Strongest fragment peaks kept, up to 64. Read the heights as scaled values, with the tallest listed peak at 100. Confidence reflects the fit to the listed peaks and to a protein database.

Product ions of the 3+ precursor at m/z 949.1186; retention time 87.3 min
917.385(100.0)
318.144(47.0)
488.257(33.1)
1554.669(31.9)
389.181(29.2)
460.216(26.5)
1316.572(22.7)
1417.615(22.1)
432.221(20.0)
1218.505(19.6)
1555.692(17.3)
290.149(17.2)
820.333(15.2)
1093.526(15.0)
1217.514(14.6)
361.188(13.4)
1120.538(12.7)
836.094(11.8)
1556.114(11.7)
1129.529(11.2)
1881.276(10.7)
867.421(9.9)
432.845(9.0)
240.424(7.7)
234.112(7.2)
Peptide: SIPGYAAFATAQIHTVNWPGC[+57.0215]DAGQGR
Assignment confidence: 90%
Elemental formula: C125H185N37O38S
Calculated monoisotopic mass: 2844.3402 Da
Precursor error: -2.2 ppm
Protein match: DUF4331 domain-containing protein (NITMOv2_0564, A0A0K2G7U3)
Organism: Nitrospira moscoviensis
Fragment assignments:
488.257,y5+
820.333,y8+
917.385,y9+
1217.514,y11+
1316.572,y12+
1417.615,y13+
1554.669,y14+
1093.526,y20++
1120.538,y21-NH3++
290.149,int. AAF
318.144,int. PGY
361.188,int. AAFA
389.181,int. PGYA
460.216,int. PGYAA

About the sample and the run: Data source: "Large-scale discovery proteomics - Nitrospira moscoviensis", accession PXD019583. Source organism: Nitrospira moscoviensis. For digestion, trypsin was used. Which instrument? Q Exactive.